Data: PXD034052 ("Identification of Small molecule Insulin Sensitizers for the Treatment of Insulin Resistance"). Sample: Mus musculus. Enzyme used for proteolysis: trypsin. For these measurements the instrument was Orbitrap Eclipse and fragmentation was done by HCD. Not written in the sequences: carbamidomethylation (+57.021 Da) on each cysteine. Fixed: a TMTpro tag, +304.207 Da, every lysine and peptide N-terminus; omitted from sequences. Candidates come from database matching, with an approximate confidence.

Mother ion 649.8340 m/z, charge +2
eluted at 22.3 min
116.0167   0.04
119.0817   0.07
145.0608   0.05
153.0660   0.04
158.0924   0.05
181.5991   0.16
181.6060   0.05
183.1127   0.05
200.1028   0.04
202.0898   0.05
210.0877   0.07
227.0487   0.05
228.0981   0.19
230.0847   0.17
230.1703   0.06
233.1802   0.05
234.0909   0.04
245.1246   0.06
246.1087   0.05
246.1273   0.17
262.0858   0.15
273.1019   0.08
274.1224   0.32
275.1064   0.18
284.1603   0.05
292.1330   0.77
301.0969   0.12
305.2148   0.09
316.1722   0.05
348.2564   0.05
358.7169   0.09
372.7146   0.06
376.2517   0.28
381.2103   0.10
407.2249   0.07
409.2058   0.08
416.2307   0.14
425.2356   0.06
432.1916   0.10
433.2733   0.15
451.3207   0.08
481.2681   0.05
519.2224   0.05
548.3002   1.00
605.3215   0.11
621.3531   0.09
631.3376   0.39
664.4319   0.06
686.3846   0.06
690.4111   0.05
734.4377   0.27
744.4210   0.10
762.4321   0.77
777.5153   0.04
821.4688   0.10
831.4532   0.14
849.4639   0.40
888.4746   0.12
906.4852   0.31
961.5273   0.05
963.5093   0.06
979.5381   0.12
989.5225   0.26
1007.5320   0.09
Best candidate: AGDTLSGTCL
Probability correct: 99%
Modifications: only the fixed ones
Chemical formula: C47[13C]7H92N12[15N]2O20S
Error: +2.0 ppm
Intensity explained: 69%
Bonds covered: 7 of 9
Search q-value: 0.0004
Protein: Histone-arginine methyltransferase CARM1 (Carm1, Q9WVG6)
Protein's organism: Mus musculus
Cleavage: one end was not made by the enzyme
Residues whose order the peaks leave open: T4-L5, C9-L10
Annotated peaks:
* 145.0608 = int SG
* 228.0981 = int SGT-H2O
* 234.0909 = int TC-CO
* 246.1087 = int SGT
* 262.0858 = int TC
* 274.1224 = y2-H2O
* 292.1330 = y2
* 305.2148 = tag ion
* 348.2564 = a1
* 376.2517 = b1
* 432.1916 = y4-H2O
* 433.2733 = b2
* 519.2224 = y5-H2O
* 548.3002 = b3
* 631.3376 = b4-H2O
* 734.4377 = a5
* 744.4210 = b5-H2O
* 762.4321 = b5
* 821.4688 = a6
* 831.4532 = b6-H2O
* 849.4639 = b6
* 888.4746 = b7-H2O
* 906.4852 = b7
* 979.5381 = a8
* 989.5225 = b8-H2O
* 1007.5320 = b8